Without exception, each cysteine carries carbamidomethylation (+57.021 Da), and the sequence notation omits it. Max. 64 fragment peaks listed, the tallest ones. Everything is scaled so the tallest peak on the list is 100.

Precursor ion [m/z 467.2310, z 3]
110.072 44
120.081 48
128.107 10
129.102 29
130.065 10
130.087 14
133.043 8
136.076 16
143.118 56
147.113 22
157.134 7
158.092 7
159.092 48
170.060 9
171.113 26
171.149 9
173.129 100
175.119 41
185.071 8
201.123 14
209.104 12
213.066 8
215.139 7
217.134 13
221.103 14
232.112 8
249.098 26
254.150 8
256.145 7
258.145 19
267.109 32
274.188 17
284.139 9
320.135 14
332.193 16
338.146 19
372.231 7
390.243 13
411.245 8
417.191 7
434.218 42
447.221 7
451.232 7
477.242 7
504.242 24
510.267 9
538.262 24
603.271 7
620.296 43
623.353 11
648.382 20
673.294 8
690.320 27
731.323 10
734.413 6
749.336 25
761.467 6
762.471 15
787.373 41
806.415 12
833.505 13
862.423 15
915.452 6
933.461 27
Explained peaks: imm H at 110.072; imm C(cam) at 133.043; y1-NH3 at 158.092; imm W at 159.092; a2 at 173.129; y1 at 175.119; b2 at 201.123; y2 at 274.188; internal EHA-H2O at 320.135; internal EHA at 338.146; y3-NH3 at 417.191; y3 at 434.218; internal IEHA at 451.232; a5 at 510.267; b5 at 538.262; y4-NH3 at 603.271; y4 at 620.296; y5-H2O at 731.323; y5 at 749.336; y6 at 862.423; y7-H2O at 915.452; y7 at 933.461
Candidate: SIEHAIEWCVR 99%
Elemental formula: C61H94N18O18S; Monoisotopic mass: 1398.6714 Da; Precursor mass error: -0.2 ppm; Cleavages seen: 8 of 10; Stretches of unproven order: S1-I2, E3-H4

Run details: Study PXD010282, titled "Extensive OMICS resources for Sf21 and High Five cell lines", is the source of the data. Species listed for the study: Spodoptera frugiperda and Trichoplusia ni. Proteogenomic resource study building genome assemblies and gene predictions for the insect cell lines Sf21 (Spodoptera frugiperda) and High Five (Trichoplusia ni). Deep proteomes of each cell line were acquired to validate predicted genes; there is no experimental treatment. Sample conditions: strain: Sf21; material: cells; extract: tryptic peptides, high pH reversed-phase prefractionated; method: MaxQuant Andromeda peak list, HCD FTMS. Enzyme: trypsin. Where isotope peaks gave a fragment's charge, it was converted to its singly charged m/z.